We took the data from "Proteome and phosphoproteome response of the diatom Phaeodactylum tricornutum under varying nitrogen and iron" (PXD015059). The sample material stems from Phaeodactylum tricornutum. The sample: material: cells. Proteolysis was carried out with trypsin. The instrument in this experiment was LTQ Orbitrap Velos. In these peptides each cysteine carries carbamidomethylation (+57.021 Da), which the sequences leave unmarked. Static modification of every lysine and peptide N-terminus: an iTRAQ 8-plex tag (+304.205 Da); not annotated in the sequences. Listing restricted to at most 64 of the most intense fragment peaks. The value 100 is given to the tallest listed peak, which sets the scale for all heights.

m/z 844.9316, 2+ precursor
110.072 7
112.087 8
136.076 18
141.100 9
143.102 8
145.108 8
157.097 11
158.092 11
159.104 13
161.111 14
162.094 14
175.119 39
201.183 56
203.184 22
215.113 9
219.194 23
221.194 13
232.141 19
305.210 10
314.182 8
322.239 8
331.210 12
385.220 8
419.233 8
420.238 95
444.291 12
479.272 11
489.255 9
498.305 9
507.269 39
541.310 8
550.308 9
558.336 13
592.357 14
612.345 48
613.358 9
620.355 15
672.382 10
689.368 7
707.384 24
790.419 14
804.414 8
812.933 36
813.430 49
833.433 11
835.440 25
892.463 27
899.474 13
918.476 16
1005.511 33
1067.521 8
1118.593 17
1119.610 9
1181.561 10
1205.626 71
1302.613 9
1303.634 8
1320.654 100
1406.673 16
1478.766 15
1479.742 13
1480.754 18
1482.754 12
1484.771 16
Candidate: DSLSM[+15.9949]YNNLVGR
Match confidence: 0.99
Mass error: -1.2 ppm
Bonds covered: 11 of 11
Protein match: Mitochondrial import inner membrane translocase subunit (PHATRDRAFT_22027, B7G5E1)
Organism: Phaeodactylum tricornutum
Observed mass: 1687.849 Da
Interpreted peaks: 420.238: b1 | 1205.626: y11-CH4SO | 813.430: precursor-CH4SO++ isotope | 175.119: y1 | 507.269: b2 | 812.933: precursor-CH4SO++ | 1005.511: y9-CH4SO | 835.440: y7 | 707.384: b4 | 232.141: y2 | 136.076: imm Y | 1118.593: y10-CH4SO | 918.476: y8-CH4SO | 620.355: b3 | 790.419: b5-CH4SO | 592.357: a3 | 558.336: y5 | 331.210: y3 | 444.291: y4 | 158.092: y1-NH3 | 479.272: a2 | 305.210: tag ion | 672.382: y6 | 489.255: b2-H2O | 215.113: y2-NH3 | 112.087: imm R-NH3 | 541.310: y5-NH3 | 314.182: y3-NH3 | 689.368: b4-H2O